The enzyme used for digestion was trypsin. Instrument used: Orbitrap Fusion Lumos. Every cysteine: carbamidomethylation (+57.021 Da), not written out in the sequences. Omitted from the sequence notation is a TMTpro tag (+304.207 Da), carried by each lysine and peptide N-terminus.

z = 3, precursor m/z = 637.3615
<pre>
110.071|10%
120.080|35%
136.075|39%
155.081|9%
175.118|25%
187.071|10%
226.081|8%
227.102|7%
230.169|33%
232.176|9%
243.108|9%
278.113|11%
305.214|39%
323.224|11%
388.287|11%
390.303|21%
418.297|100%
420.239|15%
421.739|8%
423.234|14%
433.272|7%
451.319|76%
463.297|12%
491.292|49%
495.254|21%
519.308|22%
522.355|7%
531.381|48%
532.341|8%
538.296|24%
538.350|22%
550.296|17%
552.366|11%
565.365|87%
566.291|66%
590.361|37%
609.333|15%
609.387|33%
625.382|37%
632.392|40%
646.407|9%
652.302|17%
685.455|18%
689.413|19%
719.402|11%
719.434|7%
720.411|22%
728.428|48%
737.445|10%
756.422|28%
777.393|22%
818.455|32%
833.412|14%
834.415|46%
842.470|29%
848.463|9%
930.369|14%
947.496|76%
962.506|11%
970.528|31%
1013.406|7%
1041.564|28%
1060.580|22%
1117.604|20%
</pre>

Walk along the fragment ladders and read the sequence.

Converting the precursor at m/z 637.3615 (3+) to neutral mass gives 1909.063 Da.

Take water plus a proton (19.018) as the start and read the y series from the C-terminus:
y1 451.319: +432.301 = K(+304.21)
y2 538.350: +87.031 = S
y3 625.382: +87.032 = S
y4 756.422: +131.040 = M
Spacing between the final y ion and MH+: 1153.65 = residues not identified by this step

b series from the N-terminal end, starting value H+ (1.007):
b1 418.297: +417.290 = L/I with the terminal +304.21
b2 565.365: +147.068 = F
b3 728.428: +163.063 = Y
b4 842.470: +114.042 = N
b5 970.528: +128.058 = Q
b6 1041.564: +71.036 = A

The complement of y 756.422 lies 113.09 from b 1041.564: L/I

It matches IFYNQAIMSSK, which is 1909.063 Da by calculation. The mass differences alone cannot distinguish L from I.

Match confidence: 99%
Ion assignments: 418.30 -> b1, 565.37 -> b2, 451.32 -> y1, 728.43 -> b3, 136.08 -> Y immonium, 305.21 -> whole tag, 625.38 -> y3, 120.08 -> F immonium, 970.53 -> b5, 842.47 -> b4, 1041.56 -> b6, 756.42 -> y4, 538.35 -> y2, 390.30 -> a1
Likely co-fragmented peptide: DVIGEELIQGTK/3 at m/z 637.37, with 519.31 -> b2, 552.37 -> y2, 609.39 -> y3, 632.39 -> b3, 689.41 -> b4, 737.45 -> y4, 818.46 -> b5, 947.50 -> b6, 1060.58 -> b7